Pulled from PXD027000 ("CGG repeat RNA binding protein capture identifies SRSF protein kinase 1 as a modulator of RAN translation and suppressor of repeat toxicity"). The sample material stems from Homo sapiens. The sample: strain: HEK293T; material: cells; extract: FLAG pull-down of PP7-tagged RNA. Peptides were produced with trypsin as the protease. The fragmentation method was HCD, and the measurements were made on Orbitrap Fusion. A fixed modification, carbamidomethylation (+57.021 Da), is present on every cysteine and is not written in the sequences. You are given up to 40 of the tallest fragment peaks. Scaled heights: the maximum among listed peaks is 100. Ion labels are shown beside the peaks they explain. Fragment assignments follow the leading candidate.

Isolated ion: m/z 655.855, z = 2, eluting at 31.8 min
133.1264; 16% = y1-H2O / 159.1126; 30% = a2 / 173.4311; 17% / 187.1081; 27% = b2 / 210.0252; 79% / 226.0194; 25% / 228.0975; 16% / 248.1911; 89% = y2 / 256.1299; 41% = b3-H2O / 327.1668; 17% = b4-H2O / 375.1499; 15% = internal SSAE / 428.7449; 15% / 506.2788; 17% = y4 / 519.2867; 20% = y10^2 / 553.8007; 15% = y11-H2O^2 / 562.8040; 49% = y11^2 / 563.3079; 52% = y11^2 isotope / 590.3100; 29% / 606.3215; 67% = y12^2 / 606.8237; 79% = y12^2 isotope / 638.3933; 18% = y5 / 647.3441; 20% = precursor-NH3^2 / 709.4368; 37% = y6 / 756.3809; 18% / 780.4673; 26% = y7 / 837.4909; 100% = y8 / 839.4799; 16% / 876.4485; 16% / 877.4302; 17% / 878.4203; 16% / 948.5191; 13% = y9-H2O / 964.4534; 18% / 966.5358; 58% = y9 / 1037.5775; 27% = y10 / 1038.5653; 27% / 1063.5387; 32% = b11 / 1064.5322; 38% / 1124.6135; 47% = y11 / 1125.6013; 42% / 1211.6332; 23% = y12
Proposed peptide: VSSAEGAAK[+4.0251]EEPK[+4.0251]
Probability: 0.99
Modified residues: a SILAC label on K9 and a SILAC label on K13
Chemical formula: C54H83[2H]8N15O22
Theoretical neutral mass: 1309.6965 Da
Share of listed intensity explained: 71%
Cleavages seen: 10 of 12
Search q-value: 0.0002
Protein: Non-histone chromosomal protein HMG-14 (HMGN1, P05114)
Position in protein: 6-18
Species: Homo sapiens
Neutral mass: 1309.695 Da